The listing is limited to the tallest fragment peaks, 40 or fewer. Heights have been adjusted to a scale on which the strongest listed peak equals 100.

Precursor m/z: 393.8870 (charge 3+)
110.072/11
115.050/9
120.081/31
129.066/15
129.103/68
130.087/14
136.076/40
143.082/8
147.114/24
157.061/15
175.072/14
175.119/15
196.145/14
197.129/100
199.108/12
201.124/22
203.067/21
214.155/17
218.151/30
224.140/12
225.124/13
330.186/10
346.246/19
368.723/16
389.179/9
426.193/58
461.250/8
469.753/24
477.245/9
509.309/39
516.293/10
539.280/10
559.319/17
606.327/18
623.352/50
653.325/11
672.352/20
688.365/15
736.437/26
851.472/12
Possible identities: {"QLSDLNYKAK": "99%"}
PTMs: none; Molecular formula: C52H86N14O17; Monoisotopic mass: 1178.6295 Da; Explained intensity: 58%; Bonds covered: 8 of 9; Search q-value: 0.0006; Stretches of unproven order: Q1-L2
Ions assigned:
m/z 129.10: y1-H2O
m/z 623.35: y5
m/z 136.08: imm Y
m/z 509.31: y4
m/z 218.15: y2
m/z 736.44: y6
m/z 469.75: y8^2+
m/z 147.11: y1
m/z 201.12: y2-NH3
m/z 203.07: SD internal
m/z 346.25: y3
m/z 606.33: y5-NH3
m/z 214.16: a2
m/z 368.72: y6^2+
m/z 175.07: SD-CO internal
m/z 130.09: y1-NH3
m/z 225.12: b2-NH3
m/z 224.14: b2-H2O
m/z 851.47: y7
m/z 653.33: b6-H2O
m/z 539.28: b5-H2O
m/z 477.25: NYKA internal

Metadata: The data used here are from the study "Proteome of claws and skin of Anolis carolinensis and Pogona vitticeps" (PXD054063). The study covers Anolis carolinensis and Pogona vitticeps. The proteins underwent trypsin digestion. Instrument: Orbitrap Exploris 480, HCD.